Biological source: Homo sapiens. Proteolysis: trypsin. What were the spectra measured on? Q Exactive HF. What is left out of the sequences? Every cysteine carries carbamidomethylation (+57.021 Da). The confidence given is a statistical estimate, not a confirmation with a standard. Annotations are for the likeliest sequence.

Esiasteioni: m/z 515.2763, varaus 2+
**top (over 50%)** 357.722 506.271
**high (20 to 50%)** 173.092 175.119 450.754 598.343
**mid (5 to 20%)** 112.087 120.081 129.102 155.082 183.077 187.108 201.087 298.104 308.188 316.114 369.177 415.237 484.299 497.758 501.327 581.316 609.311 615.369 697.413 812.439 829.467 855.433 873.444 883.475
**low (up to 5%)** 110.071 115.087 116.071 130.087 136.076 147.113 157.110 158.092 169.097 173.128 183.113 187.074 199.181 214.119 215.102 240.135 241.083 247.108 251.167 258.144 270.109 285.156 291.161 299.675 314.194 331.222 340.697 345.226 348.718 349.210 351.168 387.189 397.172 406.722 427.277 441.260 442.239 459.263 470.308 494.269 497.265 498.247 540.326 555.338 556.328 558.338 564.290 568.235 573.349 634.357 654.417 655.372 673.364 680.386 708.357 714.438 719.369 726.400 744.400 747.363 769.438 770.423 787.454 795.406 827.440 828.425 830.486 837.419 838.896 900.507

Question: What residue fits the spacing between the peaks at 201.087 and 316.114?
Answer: The spacing of 115.027 matches aspartate (D), whose residue mass is 115.027.

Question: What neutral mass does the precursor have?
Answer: The calculation (m/z − 1.00728) × 2 returns 1028.538 Da.

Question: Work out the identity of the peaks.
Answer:
112.087 R-NH3 immonium
157.110 y1-H2O
158.092 y1-NH3
173.092 a2
175.119 y1
183.077 b2-H2O
187.108 int DV-CO
201.087 b2
214.119 int VN
215.102 int DV
251.167 y4^2+
285.156 int NGL
298.104 b3-H2O
299.675 y5-NH3^2+
308.188 y5^2+
314.194 y2-NH3
316.114 b3
331.222 y2
349.210 y6-NH3^2+
357.722 y6^2+
397.172 b4-H2O
406.722 y7-NH3^2+
415.237 y7^2+
427.277 y3-NH3
441.260 int NGLR
442.239 y8-NH3^2+
450.754 y8^2+
484.299 y4-NH3
501.327 y4
506.271 parent-H2O^2+
568.235 b6-H2O
598.343 y5-NH3
615.369 y5
697.413 y6-NH3
714.438 y6
812.439 y7-NH3
827.440 a8
829.467 y7
837.419 b8-H2O
855.433 b8
883.475 y8-NH3
900.507 y8

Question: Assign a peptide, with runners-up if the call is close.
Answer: EADVNGLRR (0.99)